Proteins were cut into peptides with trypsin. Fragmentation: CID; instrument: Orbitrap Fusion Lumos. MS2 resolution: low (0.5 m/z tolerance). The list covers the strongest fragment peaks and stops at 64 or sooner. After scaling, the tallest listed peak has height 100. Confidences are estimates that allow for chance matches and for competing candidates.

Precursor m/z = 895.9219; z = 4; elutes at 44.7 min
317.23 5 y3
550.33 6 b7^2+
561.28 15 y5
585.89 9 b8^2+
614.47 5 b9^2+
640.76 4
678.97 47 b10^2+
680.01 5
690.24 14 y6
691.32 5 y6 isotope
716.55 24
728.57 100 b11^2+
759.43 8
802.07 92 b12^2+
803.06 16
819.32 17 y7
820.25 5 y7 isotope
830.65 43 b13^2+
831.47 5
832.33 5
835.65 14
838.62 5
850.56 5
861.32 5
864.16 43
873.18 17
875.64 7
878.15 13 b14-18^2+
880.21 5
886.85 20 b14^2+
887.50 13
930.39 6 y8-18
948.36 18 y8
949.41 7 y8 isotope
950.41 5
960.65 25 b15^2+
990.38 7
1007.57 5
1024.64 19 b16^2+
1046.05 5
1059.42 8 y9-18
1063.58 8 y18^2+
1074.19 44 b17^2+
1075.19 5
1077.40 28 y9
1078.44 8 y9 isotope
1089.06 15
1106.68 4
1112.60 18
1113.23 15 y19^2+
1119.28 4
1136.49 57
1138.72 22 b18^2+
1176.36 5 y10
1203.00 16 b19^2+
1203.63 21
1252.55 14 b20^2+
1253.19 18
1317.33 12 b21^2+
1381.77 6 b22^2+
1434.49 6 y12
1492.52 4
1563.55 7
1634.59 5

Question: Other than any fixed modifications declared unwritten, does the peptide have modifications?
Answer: Yes - a TMT 6/10/11-plex tag on the N-terminus and oxidation on M15.

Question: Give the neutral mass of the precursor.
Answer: Computed: 3579.658 Da. Method: (m/z − 1.00728) × 4.

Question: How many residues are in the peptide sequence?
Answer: 29 residues in total.

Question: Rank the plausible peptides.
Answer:
1. (+229.16)-LEHEVFDAGEVFGIM(+15.99)QVEEVEEEEDEAAR, 99%

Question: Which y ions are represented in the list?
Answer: y3, y5, y6, y7, y8, y9, y10, y12, y18 and y19.